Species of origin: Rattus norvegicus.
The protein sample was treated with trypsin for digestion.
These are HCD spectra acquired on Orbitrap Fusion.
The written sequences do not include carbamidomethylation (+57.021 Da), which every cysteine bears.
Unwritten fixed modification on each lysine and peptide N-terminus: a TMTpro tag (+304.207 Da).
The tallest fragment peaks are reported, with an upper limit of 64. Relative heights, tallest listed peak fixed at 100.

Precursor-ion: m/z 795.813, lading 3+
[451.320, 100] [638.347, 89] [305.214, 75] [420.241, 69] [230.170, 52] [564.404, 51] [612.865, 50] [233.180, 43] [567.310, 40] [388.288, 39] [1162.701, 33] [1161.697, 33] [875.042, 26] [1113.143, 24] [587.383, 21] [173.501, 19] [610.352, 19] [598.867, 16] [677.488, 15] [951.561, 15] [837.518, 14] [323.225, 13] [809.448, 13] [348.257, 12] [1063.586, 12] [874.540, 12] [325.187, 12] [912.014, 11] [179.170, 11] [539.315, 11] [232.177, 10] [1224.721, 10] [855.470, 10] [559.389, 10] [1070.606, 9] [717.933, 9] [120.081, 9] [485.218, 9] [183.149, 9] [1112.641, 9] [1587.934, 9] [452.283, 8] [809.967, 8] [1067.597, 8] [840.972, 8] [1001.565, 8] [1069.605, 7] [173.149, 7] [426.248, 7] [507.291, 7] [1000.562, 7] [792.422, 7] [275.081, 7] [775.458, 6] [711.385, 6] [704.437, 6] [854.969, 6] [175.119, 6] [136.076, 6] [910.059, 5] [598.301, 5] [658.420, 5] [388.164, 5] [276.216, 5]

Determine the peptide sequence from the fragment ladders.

The precursor m/z of 795.813 at charge 3+ translates to a neutral mass of 2384.417 Da.

y ions: C-terminus first, starting mass water plus a proton (19.018):
y1 451.320: +432.302 = K(+304.21)
y2 564.404: +113.084 = L/I
y3 677.488: +113.084 = L/I
y4 837.518: +160.030 = C(+57.02)
y5 951.561: +114.043 = N
y7 1161.697: +210.136 = possibly L/I + P
Last y -> MH+ (whole peptide): 1223.73 = residues not identified by this step

Beginning at a proton (1.007), read the b ions from the N-terminus:
b1 420.241: +419.234 = D with the terminal +304.21
b2 567.310: +147.069 = F
b3 638.347: +71.037 = A
b5 792.422: +154.075 = possibly G + P
b6 1224.721: +432.299 = K(+304.21)

Result: DFA<154.075>K<210.136>NCLLK, incomplete where a mass is shown. Mass does not tell L from I, so L stands for either.

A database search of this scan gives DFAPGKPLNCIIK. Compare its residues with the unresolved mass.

- PG: calculated 154.074, observed 154.075
- PL: calculated 210.137, observed 210.136
The whole peptide comes to 2384.407 Da, against 2384.417 measured.

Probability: 99%
Marked peaks: [(120.081, "Imm-F"), (275.081, "internal NC"), (305.214, "intact tag"), (325.187, "internal PLN"), (388.164, "internal LNC"), (420.241, "b(1)"), (451.320, "y(1)"), (485.218, "internal PLNC"), (539.315, "a(2)"), (564.404, "y(2)"), (567.310, "b(2)"), (587.383, "internal PGK"), (598.301, "internal PLNCI"), (610.352, "a(3)"), (612.865, "b(6)++"), (638.347, "b(3)"), (658.420, "internal APGK"), (677.488, "y(3)"), (711.385, "internal PLNCII"), (717.933, "b(8)++"), (792.422, "b(5)"), (837.518, "y(4)"), (854.969, "b(10)++"), (855.470, "b(10)++ 13C"), (874.540, "y(10)++"), (910.059, "y(11)++"), (951.561, "y(5)"), (1161.697, "y(7)"), (1162.701, "y(7) 13C"), (1224.721, "b(6)")]